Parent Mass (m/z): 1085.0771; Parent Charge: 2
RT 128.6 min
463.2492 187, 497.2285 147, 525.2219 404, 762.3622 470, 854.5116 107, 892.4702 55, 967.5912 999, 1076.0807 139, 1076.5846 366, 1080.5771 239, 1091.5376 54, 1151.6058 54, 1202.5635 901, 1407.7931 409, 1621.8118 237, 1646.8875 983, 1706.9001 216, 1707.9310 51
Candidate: GSVVRLEIIPASNAPSDQTSK
Estimated confidence: weak, 60%
Fragment assignments: 967.5912 b9, 1202.5635 y12, 762.3622 y7, 1407.7931 b14, 1706.9001 b17, 463.2492 y4, 1076.0807 precursor-H2O^2+, 854.5116 b8

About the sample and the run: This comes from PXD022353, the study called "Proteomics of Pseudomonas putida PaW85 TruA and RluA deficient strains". Sampled organism(s): Pseudomonas putida KT2440. Sample details: strain: PaW85 (KT2440 isogenic); material: whole cells; genotype: rluA deletion; medium: M9 glucose + casamino acids; time: mid-log phase. Proteins were subjected to digestion with trypsin. The measurements were made on LTQ Orbitrap XL.